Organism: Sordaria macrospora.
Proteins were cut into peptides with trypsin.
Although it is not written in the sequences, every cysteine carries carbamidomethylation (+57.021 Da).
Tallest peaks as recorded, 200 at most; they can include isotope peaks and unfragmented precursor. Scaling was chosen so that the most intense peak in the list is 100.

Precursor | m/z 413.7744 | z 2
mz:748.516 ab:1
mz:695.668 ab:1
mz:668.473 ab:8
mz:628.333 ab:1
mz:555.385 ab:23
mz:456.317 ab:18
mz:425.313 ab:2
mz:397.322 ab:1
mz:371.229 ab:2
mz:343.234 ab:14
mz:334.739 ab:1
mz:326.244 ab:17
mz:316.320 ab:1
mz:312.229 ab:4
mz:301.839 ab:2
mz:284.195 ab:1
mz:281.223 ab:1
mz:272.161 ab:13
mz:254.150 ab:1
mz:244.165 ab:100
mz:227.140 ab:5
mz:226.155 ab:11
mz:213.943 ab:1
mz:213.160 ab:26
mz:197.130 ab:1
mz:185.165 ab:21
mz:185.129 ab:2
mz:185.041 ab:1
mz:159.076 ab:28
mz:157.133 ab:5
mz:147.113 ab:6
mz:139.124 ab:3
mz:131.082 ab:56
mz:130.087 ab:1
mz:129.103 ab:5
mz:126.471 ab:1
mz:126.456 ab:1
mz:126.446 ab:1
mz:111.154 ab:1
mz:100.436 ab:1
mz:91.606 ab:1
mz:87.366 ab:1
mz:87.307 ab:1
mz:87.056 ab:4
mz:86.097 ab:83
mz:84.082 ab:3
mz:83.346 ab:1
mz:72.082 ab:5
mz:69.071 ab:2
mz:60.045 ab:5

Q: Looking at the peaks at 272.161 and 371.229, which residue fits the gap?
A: A difference of 99.068 is observed; it matches valine (V), residue mass 99.068.

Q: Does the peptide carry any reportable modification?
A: Nope.

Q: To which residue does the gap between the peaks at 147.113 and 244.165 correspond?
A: Peak-to-peak difference 97.052; matches proline (P), residue mass 97.053.

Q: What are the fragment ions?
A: a1 (60.045); immonium V (72.082); immonium K-NH3 (84.082); immonium L/I (86.097); y1-H2O (129.103); y1-NH3 (130.087); a2 (131.082); y1 (147.113); internal-AI-CO (157.133); b2 (159.076); internal-AI (185.129); internal-IV-CO (185.165); internal-VP (197.130); internal-IV (213.160); y2-H2O (226.155); y2-NH3 (227.140); y2 (244.165); b3-H2O (254.150); b3 (272.161); internal-AIV (284.195); internal-VIV (312.229); internal-IVI (326.244); y6++ (334.739); y3 (343.234); b4 (371.229); internal-IVIV (425.313); y4 (456.317); y5 (555.385); y6 (668.473)

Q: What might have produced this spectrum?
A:
- SAIVIVPK | firm

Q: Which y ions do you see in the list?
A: y1, y2, y3, y4, y5 and y6.